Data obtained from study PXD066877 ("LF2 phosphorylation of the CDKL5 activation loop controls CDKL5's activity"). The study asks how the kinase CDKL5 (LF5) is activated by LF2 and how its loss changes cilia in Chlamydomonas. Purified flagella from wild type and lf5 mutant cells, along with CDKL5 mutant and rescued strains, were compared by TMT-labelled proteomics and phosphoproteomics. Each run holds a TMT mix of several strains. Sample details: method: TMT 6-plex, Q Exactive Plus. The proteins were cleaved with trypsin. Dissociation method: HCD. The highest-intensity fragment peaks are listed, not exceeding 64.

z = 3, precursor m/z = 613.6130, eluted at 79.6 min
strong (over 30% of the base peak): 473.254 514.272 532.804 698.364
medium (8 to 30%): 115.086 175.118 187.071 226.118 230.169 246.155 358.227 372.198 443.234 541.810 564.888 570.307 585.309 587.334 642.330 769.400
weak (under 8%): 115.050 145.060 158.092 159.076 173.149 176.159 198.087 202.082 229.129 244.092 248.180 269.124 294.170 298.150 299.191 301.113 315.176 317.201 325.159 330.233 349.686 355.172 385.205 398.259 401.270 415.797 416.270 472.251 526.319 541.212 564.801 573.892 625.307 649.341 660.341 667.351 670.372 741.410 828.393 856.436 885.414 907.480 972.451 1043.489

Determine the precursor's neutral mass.
1837.817 Da, obtained as 3 × (m/z − 1.00728).

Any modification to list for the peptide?
Yes, specifically a TMT 6/10/11-plex tag on the N-terminus and phosphorylation on S15.

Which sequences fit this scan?
(tmt)-QDPQASGGEGAAAGS(ph)AR (0.99)

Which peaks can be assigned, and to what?
115.050 int GG, 145.060 int SG, 158.092 y1-NH3, 159.076 int AS, 175.118 y1, 187.071 int GE, 202.082 int SGG, 226.118 int PQ, 229.129 y2-NH3, 230.169 whole tag, 244.092 int GGE, 246.155 y2, 301.113 int GGEG, 315.176 y3-H3PO4, 330.233 a1, 358.227 b1, 372.198 y4-H3PO4, 443.234 y5-H3PO4, 473.254 b2, 514.272 y6-H3PO4, 541.212 y5, 570.307 b3, 585.309 y7-H3PO4, 642.330 y8-H3PO4, 670.372 a4, 698.364 b4, 741.410 a5, 769.400 b5, 828.393 y10-H3PO4, 856.436 b6, 885.414 y11-H3PO4, 972.451 y12-H3PO4, 1043.489 y13-H3PO4

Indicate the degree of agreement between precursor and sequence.
We calculate m/z 613.6126, so the error is +0.7 ppm.

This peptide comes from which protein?
Uncharacterized protein (CHLRE_08g369250v5, A0A2K3DH26), residues 366 to 382.